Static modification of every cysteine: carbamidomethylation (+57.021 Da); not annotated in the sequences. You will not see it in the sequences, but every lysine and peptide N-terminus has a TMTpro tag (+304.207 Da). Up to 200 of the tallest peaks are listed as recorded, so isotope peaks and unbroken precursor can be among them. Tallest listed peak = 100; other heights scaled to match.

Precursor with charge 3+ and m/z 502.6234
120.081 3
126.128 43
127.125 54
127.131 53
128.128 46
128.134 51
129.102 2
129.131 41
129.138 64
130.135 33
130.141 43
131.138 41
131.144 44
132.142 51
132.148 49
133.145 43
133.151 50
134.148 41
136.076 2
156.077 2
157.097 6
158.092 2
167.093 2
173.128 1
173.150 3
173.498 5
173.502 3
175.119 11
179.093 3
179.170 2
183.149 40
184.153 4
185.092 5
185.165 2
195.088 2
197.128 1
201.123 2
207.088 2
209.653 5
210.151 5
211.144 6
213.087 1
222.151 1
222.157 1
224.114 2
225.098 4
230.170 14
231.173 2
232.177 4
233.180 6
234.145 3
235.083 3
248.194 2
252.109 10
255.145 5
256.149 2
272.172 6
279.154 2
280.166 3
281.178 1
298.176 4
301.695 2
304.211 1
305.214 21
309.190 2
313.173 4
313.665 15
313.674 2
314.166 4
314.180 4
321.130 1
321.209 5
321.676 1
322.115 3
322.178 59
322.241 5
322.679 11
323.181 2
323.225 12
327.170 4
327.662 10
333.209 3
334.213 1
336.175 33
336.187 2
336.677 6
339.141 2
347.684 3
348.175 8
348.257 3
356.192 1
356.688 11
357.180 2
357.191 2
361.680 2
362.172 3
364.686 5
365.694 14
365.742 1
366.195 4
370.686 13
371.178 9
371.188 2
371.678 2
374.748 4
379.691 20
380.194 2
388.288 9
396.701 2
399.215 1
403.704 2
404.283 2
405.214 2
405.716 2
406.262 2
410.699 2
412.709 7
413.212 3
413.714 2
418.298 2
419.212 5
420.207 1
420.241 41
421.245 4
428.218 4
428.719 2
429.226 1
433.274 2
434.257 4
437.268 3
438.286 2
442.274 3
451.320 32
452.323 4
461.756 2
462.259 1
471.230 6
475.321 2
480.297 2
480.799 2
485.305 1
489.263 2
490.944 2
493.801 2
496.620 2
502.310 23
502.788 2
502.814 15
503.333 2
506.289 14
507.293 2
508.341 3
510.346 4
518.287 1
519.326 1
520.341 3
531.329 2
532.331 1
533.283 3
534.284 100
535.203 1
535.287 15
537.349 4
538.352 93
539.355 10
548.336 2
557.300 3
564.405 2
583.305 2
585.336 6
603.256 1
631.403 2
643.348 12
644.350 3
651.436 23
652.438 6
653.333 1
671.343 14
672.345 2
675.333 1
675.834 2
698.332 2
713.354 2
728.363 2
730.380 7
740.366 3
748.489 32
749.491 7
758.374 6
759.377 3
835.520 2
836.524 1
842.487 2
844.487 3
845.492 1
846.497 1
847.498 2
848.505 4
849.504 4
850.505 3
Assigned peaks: reporter ion (126.13); reporter ion (127.13); reporter ion (127.13); reporter ion (128.13); reporter ion (128.13); reporter ion (129.13); reporter ion (129.14); reporter ion (130.14); reporter ion (130.14); reporter ion (131.14); reporter ion (131.14); reporter ion (132.14); reporter ion (132.15); reporter ion (133.15); reporter ion (133.15); reporter ion (134.15); b2 2+ (279.15); int. PSI-H2O (280.17); int. PSI (298.18); cleaved tag (305.21); b4-H2O 2+ (327.17); b4 2+ (336.18); b4 2+ isotope (336.68); y4-H2O 2+ (365.74); b5-H2O 2+ (370.69); b5-H2O 2+ isotope (371.19); y4 2+ (374.75); b5 2+ (379.69); b5 2+ isotope (380.19); b6-H2O 2+ (419.21); b6 2+ (428.22); b6 2+ isotope (428.72); b1 (442.27); y1 (451.32); y1 isotope (452.32); precursor-H2O 3+ (496.62); b2 (557.30); y2 (564.41); a4 (643.35); a4 isotope (644.35); y3 (651.44); y3 isotope (652.44); b4-H2O (653.33); b4 (671.34); b4 isotope (672.35); a5 (730.38); b5-H2O (740.37); y4 (748.49); y4 isotope (749.49); b5 (758.37); b5 isotope (759.38); y5 (835.52); y5 isotope (836.52)
Plausible peptides:
* HDGGSPSIK, tentative
* HDGGSPISK, tentative
These differ by one swap of neighbours.
Neutral mass: 1504.848 Da

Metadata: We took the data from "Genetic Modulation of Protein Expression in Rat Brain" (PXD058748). Sample from Rattus norvegicus. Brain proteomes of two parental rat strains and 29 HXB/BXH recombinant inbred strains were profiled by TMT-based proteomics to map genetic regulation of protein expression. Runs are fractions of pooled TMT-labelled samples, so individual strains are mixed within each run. Sample conditions: material: whole brain. Digestion: trypsin. The measurements used Orbitrap Fusion as the mass spectrometer and HCD for fragmentation.